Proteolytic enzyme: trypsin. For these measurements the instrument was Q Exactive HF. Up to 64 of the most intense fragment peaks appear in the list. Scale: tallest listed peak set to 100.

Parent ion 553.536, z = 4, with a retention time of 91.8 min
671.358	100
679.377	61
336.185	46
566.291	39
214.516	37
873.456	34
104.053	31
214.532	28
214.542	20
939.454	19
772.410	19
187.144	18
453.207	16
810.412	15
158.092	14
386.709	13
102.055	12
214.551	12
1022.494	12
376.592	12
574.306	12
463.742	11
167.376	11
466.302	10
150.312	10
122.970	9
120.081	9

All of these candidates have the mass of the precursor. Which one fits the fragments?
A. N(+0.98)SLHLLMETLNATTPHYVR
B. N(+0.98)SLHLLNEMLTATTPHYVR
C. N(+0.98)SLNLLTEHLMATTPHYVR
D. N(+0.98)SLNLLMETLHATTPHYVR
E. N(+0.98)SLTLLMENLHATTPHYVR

Answer: A
b and y ions matched to peaks: 11 for A, 9 for B, 6 for C, 6 for D and 6 for E.

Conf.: 95%
Marked peaks:
ion	m/z
y4	574.306
y5	671.358
y5++	336.185
y6	772.410
y6++	386.709
y7	873.456
b4	453.207
b5	566.291
b6	679.377
b7	810.412
b8	939.454
y1-NH3	158.092
y8-H2O++	463.742
b9-H2O	1022.494
imm(E)	102.055
imm(M)	104.053